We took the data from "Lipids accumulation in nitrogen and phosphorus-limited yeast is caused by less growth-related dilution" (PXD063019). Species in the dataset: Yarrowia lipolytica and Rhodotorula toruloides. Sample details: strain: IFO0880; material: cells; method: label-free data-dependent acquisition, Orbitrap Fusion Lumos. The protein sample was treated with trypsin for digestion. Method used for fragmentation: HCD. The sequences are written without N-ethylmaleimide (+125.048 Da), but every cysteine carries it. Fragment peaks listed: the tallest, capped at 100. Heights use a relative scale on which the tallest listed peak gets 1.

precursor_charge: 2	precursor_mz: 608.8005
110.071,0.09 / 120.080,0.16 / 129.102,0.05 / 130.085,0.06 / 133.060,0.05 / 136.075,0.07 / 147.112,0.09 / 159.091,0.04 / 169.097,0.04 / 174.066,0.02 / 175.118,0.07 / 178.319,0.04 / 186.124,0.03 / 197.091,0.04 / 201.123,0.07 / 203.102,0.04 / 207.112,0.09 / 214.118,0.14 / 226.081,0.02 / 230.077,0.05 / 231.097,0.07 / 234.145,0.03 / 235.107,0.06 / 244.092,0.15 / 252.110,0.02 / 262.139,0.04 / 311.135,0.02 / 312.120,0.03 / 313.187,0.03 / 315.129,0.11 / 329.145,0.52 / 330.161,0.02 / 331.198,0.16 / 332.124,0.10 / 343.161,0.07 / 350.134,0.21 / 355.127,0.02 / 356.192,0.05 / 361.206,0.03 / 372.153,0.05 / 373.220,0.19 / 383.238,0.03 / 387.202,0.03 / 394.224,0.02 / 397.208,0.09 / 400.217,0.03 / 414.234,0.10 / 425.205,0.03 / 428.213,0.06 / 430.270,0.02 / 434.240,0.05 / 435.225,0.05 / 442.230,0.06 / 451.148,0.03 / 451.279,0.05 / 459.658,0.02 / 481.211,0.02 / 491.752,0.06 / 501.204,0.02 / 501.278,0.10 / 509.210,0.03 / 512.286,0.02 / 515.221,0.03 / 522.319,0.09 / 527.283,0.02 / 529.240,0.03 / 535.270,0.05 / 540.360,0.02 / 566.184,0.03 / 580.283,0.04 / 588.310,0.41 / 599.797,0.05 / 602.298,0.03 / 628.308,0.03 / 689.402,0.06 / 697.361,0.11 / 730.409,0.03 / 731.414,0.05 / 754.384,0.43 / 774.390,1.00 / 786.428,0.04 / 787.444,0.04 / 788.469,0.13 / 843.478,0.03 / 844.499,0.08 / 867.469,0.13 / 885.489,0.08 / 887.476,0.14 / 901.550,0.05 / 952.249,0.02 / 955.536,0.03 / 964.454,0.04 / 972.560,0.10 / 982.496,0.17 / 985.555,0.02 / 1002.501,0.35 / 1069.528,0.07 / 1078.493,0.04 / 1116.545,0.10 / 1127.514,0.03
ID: FSDIGGQEHVK
Confidence in the match: 99%
Alternatives: n/a
Modified residues: none | Formula: C53H81N15O18 | Calculated monoisotopic mass: 1215.5884 Da | Mass error: -1.6 ppm | Termini: one end was not made by the enzyme | Order taken from the database: G6-Q7, H9-V10
Matched peaks: 147.112 y1, 383.238 y3, 512.286 y4, 697.361 y6, 754.384 y7, 867.469 y8, 434.240 y8^2, 982.496 y9, 491.752 y9^2, 1069.528 y10, 535.270 y10^2, 235.107 b2, 350.134 b3, 129.102 y1-H2O, 130.085 y1-NH3, 332.124 b3-H2O, 207.112 a2, 599.797 p-H2O^2, 315.129 GQE internal, 343.161 DIGG internal, 356.192 IGGQ internal, 372.153 GGQE internal, 110.071 immonium H, 120.080 immonium F